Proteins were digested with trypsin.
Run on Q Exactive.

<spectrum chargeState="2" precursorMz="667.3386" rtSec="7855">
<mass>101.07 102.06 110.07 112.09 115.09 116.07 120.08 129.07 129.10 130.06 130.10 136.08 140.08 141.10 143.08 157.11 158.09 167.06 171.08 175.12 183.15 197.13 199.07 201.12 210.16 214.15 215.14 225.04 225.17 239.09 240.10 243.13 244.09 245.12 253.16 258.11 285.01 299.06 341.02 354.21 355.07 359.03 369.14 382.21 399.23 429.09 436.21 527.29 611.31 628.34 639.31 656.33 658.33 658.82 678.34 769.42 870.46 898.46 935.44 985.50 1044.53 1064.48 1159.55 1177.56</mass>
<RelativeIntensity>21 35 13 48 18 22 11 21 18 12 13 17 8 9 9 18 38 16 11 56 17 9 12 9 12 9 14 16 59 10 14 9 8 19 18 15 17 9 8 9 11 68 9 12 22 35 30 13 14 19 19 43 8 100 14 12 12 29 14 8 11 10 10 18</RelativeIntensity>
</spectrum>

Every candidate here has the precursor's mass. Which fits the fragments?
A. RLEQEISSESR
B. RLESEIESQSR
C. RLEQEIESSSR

(C)
Counting the matched b and y ions gives 10 for A, 6 for B and 13 for C.

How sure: 99%
Fragment annotation: 658.82 (p-NH3++); 175.12 (y1); 112.09 (imm. R-NH3); 656.33 (b5); 158.09 (y1-NH3); 102.06 (imm. E); 436.21 (y4); 898.46 (b7); 399.23 (b3); 101.07 (imm. Q); 628.34 (a5); 245.12 (y2-NH3); 639.31 (b5-NH3); 157.11 (y1-H2O); 253.16 (b2-NH3); 1177.56 (y10); 678.34 (y6); 935.44 (y8); 527.29 (b4); 870.46 (a7); 382.21 (b3-NH3); 769.42 (b6); 1064.48 (y9); 1159.55 (b10); 985.50 (b8); 658.33 (p-H2O++)